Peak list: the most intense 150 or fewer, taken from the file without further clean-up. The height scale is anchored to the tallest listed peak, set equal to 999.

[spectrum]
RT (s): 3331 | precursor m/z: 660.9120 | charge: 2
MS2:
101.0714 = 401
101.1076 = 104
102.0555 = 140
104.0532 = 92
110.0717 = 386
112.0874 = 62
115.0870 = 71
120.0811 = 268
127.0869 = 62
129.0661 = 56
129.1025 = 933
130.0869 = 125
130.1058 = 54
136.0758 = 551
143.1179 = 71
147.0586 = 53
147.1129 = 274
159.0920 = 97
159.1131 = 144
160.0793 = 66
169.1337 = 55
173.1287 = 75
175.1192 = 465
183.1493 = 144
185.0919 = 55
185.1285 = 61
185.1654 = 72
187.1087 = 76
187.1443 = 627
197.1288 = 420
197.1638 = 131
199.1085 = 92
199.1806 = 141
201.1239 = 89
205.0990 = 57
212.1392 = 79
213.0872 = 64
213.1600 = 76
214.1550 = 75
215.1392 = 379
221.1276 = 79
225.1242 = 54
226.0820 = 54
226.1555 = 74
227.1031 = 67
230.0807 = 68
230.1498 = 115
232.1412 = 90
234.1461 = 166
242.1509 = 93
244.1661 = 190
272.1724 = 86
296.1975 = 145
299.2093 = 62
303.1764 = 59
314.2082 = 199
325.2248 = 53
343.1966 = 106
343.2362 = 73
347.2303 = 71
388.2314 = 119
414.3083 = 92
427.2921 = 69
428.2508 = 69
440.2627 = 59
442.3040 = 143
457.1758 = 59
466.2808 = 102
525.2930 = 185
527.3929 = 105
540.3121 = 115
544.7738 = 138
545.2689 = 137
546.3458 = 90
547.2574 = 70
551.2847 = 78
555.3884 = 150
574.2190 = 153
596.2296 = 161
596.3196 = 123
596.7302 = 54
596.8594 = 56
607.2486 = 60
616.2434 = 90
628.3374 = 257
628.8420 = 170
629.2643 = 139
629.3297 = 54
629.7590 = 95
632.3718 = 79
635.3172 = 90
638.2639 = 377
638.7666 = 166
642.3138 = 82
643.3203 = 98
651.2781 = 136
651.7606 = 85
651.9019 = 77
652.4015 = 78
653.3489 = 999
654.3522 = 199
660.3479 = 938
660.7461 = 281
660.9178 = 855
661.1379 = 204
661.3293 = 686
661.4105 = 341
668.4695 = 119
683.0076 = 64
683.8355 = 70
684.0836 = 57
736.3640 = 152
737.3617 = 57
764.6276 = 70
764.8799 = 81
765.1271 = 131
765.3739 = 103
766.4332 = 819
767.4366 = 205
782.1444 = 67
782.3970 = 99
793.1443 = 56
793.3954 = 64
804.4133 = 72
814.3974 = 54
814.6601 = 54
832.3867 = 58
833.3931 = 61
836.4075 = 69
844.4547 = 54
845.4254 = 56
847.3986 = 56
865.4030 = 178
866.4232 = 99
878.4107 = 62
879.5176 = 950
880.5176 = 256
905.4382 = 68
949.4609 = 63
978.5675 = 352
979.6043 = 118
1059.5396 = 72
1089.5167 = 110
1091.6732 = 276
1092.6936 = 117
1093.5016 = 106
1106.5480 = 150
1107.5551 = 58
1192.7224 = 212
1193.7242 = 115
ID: KTLVLLGAHGVGR 99%
PTMs: none; Share of listed intensity explained: 30%; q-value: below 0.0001; Protein: Peripheral plasma membrane protein CASK (CASK, O14936); Order taken from the database: G7-A8, G10-V11
Explained peaks: a1 101.1076, imm(H) 110.0717, imm(R-NH3) 112.0874, y1 175.1192, b2-H2O 212.1392, b2 230.1498, y2 232.1412, int LGA 242.1509, int TLV-H2O 296.1975, int TLV 314.2082, b3-H2O 325.2248, b3 343.2362, y4 388.2314, a4 414.3083, int TLVL 427.2921, y9(2+) 440.2627, b4 442.3040, y5 525.2930, a5 527.3929, y11(2+) 546.3458, b5 555.3884, y12(2+) 596.8594, precursor-H2O(2+) 651.9019, precursor-NH3(2+) 652.4015, y7 653.3489, y7 iso1 654.3522, b6 668.4695, y8 766.4332, y8 iso1 767.4366, y9 879.5176, y9 iso1 880.5176, y11 1091.6732, y12 1192.7224, y12 iso1 1193.7242

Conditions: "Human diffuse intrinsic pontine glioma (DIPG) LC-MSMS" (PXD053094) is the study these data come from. The sample was taken from Homo sapiens. Sample conditions: material: anti-Flag immunoprecipitate from whole-cell lysate; extract: Flag affinity pull-down, SDS-PAGE gel bands. Protease used: trypsin. Mass spectrometer: Q Exactive HF. Fragmentation method: HCD.